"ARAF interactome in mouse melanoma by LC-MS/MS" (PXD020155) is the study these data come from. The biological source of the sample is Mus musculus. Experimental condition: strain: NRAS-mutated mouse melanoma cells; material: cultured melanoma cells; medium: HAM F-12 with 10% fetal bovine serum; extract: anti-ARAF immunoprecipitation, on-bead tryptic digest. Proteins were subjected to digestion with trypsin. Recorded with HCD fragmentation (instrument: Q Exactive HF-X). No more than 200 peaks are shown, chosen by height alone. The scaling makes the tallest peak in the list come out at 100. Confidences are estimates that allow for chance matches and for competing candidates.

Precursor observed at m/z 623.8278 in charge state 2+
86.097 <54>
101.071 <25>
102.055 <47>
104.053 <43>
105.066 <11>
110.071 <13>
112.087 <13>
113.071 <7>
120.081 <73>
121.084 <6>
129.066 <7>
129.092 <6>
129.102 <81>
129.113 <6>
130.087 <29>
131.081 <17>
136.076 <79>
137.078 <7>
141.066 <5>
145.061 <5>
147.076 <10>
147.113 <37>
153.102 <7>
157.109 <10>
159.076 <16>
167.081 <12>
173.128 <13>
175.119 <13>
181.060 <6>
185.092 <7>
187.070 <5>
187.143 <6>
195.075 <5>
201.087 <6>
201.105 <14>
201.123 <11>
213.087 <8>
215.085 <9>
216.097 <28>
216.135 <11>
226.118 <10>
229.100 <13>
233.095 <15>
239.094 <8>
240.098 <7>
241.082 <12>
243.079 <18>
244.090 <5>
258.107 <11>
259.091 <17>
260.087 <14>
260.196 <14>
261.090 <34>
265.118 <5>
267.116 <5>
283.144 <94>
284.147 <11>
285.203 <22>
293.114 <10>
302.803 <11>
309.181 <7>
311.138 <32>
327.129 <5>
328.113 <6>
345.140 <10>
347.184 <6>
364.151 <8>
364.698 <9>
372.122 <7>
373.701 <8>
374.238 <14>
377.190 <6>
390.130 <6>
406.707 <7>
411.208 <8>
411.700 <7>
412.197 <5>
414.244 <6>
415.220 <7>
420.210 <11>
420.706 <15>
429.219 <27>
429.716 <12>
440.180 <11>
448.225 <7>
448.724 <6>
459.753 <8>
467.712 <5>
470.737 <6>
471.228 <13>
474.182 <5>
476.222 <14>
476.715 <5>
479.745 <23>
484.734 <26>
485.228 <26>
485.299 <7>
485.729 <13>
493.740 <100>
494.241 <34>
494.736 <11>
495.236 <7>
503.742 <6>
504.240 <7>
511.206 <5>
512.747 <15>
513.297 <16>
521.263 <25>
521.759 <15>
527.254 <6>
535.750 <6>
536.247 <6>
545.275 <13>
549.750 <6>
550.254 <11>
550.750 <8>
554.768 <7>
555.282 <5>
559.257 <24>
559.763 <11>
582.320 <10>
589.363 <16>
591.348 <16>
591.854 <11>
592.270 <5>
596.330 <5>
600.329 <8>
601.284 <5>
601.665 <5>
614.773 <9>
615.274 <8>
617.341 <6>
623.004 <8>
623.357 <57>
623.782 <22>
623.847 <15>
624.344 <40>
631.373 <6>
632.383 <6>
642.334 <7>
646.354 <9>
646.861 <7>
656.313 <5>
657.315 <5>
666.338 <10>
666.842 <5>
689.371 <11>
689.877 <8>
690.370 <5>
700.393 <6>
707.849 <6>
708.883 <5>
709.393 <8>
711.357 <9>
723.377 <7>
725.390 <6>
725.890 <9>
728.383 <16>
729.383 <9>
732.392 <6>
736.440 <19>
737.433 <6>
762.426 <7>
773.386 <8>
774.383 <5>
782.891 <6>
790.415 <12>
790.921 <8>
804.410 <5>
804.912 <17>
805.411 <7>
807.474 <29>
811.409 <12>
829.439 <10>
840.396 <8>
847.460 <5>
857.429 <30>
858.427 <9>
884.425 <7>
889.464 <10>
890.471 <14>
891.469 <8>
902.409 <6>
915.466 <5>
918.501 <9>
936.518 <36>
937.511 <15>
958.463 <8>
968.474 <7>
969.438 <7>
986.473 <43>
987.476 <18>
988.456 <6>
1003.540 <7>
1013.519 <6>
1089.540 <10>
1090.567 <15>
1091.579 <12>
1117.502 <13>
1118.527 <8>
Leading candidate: FYEAFSKNLK
How sure: 99%
Mods: none
Calculated monoisotopic mass: 1245.6394 Da
Matched intensity: 28%
Bonds covered: 7 of 9
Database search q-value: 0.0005
Precursor neutral mass: 1245.641 Da
Residues whose order the peaks leave open: F1-Y2, S6-K7
Peak identities: imm. L/I (86.097), imm. E (102.055), imm. F (120.081), imm. F 13C (121.084), y_1-H2O (129.102), y_1-NH3 (130.087), imm. Y (136.076), imm. Y 13C (137.078), y_1 (147.113), y_2 (260.196), a_2 (283.144), a_2 13C (284.147), b_2 (311.138), int(YEA) (364.151), y_3 (374.238), b_3 (440.180), y_8-H2O²⁺ (459.753), b_8-H2O²⁺ (485.228), y_4-NH3 (485.299), b_8-H2O²⁺ 13C (485.729), y_5 (589.363), y_6 (736.440), y_7 (807.474), y_8-H2O (918.501), y_8 (936.518), b_8-H2O (969.438)